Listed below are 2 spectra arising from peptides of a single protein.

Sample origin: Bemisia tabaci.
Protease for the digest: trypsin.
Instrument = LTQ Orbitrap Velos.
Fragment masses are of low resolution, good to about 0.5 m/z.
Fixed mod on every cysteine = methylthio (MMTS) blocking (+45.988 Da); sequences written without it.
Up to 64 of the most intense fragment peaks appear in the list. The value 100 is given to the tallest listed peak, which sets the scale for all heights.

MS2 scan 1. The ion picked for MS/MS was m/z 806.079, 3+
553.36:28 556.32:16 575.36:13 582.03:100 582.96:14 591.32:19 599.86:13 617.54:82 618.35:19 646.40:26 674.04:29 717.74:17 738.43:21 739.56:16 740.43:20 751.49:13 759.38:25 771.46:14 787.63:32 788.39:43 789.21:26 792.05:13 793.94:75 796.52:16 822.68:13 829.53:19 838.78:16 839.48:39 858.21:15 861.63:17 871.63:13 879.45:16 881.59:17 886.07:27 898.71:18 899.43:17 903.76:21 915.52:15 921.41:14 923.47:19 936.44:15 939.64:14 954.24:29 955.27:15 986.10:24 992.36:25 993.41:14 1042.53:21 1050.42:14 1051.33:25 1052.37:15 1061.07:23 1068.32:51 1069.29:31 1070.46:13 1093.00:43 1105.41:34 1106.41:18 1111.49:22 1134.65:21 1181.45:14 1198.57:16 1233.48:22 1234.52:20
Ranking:
- VHGWSYLM[+15.9949]DISPVGVLAELTGR, probability 98%
Peak identities: y5 575.36, y6 646.40, y7 759.38, y9 915.52, y11 1111.49, y11^2+ 556.32, y12 1198.57, y12^2+ 599.86, y15^2+ 787.63, b9 1105.41, b9^2+ 553.36, b13^2+ 751.49, b15^2+ 829.53, b16^2+ 886.07, b17^2+ 921.41, b18^2+ 986.10, b19^2+ 1042.53, b20^2+ 1093.00, b9 iso1 1106.41

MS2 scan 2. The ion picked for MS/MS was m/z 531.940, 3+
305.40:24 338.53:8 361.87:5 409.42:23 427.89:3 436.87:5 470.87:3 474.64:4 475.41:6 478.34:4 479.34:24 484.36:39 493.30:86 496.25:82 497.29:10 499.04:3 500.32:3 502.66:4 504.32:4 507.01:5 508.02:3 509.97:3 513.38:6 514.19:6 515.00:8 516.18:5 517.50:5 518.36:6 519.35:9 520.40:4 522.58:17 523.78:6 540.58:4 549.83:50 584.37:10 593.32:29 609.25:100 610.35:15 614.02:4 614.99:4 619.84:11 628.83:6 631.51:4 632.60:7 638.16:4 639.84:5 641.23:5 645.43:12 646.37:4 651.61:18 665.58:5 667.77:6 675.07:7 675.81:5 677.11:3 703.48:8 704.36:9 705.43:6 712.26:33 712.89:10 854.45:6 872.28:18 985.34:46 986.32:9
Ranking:
- AVMRPDDSIISAYR, probability 99%
Peak identities: y4 496.25, y5 609.25, y5^2+ 305.40, y12^2+ 712.26, b8 872.28, b9 985.34, b9^2+ 493.30, b10^2+ 549.83, b11^2+ 593.32, b12^2+ 628.83, y6-H2O 704.36, y12-H2O^2+ 703.48, b9-H2O^2+ 484.36, b11-H2O^2+ 584.37, b12-H2O^2+ 619.84, y4 iso1 497.29, y5 iso1 610.35, b9 iso1 986.32

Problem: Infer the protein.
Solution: Pyruvate dehydrogenase E1 component subunit alpha (BEMITA_LOCUS9060, A0A7S5LJX1).

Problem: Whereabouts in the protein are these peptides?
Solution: AVMRPDDSIISAYR (105-118), VHGWSYLMDISPVGVLAELTGR (119-140).

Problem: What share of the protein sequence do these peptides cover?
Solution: 9% of the sequence (36 out of 397 residues).